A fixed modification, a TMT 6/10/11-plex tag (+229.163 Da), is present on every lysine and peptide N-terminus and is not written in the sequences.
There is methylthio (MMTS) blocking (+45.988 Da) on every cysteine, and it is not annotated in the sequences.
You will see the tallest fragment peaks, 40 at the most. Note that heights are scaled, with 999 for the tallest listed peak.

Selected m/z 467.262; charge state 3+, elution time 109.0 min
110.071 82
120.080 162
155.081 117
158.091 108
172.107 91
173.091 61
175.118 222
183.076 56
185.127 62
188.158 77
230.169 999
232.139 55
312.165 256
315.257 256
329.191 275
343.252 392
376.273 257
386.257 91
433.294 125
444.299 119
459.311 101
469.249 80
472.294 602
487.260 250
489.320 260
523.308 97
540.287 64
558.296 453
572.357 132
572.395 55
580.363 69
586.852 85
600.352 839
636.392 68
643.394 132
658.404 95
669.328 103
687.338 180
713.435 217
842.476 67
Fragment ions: 175.118 is y1 | 232.139 is y2 | 329.191 is y3 | 487.260 is y5 | 558.296 is y6 | 687.338 is y7 | 343.252 is b1 | 472.294 is b2 | 600.352 is b3 | 713.435 is b4 | 842.476 is b5 | 158.091 is y1-NH3 | 312.165 is y3-NH3 | 469.249 is y5-H2O | 540.287 is y6-H2O | 669.328 is y7-H2O | 315.257 is a1 | 444.299 is a2 | 572.357 is a3 | 155.081 is internal-PG | 230.169 is cleaved tag
Peptide: IEQIEAGTPGR
Probability correct: 99%
Modified residues: only the fixed ones
Chemical formula: C57[13C]4H103N16[15N]O20
Calculated mass: 1398.7670 Da
Intensity explained: 74%
Backbone bonds with an ion: 9 of 10
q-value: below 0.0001
Observed mass: 1398.764 Da
Stretches of unproven order: G7-T8

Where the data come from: Organisms in this study: Mus musculus and Rattus norvegicus. Proteolysis: trypsin. Spectra were acquired on Q Exactive HF.